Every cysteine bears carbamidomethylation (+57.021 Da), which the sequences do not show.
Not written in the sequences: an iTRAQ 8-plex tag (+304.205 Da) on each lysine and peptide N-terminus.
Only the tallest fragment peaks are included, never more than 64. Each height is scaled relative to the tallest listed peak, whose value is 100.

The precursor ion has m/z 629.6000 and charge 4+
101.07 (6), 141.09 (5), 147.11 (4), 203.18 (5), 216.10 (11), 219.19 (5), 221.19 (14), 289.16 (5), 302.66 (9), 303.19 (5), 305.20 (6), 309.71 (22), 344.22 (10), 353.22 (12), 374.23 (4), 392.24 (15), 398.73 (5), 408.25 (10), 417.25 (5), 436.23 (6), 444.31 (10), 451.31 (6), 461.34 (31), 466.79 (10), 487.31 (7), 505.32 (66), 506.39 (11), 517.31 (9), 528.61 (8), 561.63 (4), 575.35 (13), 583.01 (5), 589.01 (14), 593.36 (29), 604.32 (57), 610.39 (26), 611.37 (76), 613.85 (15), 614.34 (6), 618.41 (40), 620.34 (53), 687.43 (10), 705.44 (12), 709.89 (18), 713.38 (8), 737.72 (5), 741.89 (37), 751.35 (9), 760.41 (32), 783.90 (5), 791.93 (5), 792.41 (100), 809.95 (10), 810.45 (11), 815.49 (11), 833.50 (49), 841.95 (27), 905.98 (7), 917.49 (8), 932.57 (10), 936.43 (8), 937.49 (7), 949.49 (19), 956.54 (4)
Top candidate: SIISQVTGGKNAM(+15.99)PAFGGR - 99%
Modified residues: oxidation on M13
Elemental formula: C95[13C]14H183N31[15N]2O32S
Calculated monoisotopic mass: 2514.3838 Da
Error: -5.1 ppm
Backbone bonds with an ion: 13 of 18
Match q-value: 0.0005
Organism: Phaeodactylum tricornutum
Observed mass: 2514.371 Da
Marked peaks:
792.41  y13++
505.32  b2+
604.32  y6+
833.50  b5+
618.41  b3+
741.89  y12++
760.41  y13-CH4SO++
841.95  y14++
949.49  y16++
709.89  y12-CH4SO++
392.24  b1+
705.44  b4+
216.10  internal-SQ
810.45  y14-CH4SO++ iso1
815.49  b5-H2O+
809.95  y14-CH4SO++
932.57  b6+
687.43  b4-H2O+
751.35  y7+
302.66  y6++
917.49  y16-CH4SO++
528.61  y13+++
713.38  y11++
936.43  y9+
905.98  y15++
487.31  b2-H2O+
436.23  y4+
101.07  Imm-Q
783.90  y13-NH3++
289.16  y3+
956.54  b13++
561.63  y14+++

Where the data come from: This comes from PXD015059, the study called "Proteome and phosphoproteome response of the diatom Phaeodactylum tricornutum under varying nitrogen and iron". The sample was prepared from Phaeodactylum tricornutum. The sample: material: cells. Cleaved with trypsin. Which instrument? LTQ Orbitrap Velos.